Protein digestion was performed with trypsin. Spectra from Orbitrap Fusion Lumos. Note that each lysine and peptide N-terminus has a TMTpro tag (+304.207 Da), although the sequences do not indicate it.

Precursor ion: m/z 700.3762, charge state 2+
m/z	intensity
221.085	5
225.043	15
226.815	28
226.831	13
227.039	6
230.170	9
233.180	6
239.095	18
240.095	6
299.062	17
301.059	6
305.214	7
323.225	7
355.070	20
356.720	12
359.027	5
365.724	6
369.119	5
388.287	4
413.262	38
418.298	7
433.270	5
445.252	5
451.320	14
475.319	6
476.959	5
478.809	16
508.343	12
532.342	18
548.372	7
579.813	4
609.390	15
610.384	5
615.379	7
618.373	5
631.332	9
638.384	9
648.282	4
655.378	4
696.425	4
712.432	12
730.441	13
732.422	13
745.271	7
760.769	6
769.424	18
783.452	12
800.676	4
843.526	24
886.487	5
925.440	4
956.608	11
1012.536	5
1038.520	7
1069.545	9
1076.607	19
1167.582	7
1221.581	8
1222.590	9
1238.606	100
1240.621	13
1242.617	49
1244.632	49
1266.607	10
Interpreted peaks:
445.252 y5
631.332 y6 +W
925.440 y8 +YM
1038.520 y9 +L
475.319 b2 +GL
638.384 b3 +Y
769.424 b4 +M
1069.545 b7 +WGG
610.384 a3
305.214 whole tag
Sequence: GLYMWGGVGR
Match confidence: probable
Lower-ranked matches: none close
Mods: only the fixed ones; Calculated mass: 1398.7403 Da; Precursor mass error: -1.7 ppm; Matched intensity: 10%; Backbone bonds with an ion: 6 of 9; Measured neutral mass: 1398.738 Da